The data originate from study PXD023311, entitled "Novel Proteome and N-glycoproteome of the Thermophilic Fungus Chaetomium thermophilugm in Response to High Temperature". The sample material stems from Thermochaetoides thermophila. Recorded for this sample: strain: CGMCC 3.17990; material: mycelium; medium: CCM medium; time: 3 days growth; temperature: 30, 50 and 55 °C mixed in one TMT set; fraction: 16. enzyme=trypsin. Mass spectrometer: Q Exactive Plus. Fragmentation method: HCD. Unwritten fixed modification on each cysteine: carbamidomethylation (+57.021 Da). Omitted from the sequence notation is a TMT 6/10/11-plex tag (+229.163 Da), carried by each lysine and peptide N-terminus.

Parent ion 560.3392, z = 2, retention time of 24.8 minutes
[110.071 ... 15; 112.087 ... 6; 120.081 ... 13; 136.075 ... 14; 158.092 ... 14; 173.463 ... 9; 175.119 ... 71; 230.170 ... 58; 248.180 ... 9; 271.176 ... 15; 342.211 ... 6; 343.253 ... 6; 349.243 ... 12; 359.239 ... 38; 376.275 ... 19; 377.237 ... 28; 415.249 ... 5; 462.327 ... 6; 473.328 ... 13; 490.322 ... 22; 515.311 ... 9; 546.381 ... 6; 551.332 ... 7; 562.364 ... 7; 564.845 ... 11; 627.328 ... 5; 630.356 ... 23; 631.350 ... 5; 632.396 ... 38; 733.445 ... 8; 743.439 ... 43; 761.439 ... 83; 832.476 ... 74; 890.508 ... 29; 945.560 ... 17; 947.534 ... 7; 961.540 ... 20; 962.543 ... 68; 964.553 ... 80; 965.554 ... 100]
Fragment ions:
mz,ion
112.087,immonium R-NH3
120.081,immonium F
158.092,y1-NH3
175.119,y1
230.170,cleaved tag
271.176,y2-NH3
342.211,y3-NH3
349.243,a1
359.239,y3
377.237,b1
462.327,a2
490.322,b2
551.332,precursor-H2O²⁺
630.356,y6
632.396,b4
733.445,a5
743.439,y7
761.439,b5
832.476,b6
945.560,b7
Possible sequences:
1. FLAAEALR (prob. 99%)
Calculated monoisotopic mass: 1118.6651 Da
Precursor mass error: -1.1 ppm
Explained intensity: 57%
Backbone bonds with an ion: 6 of 7
Protein match: fumarate reductase (NADH) (CTHT_0054940, G0SBV6)
Residues: 265-272
Observed mass: 1118.664 Da
Order taken from the database: none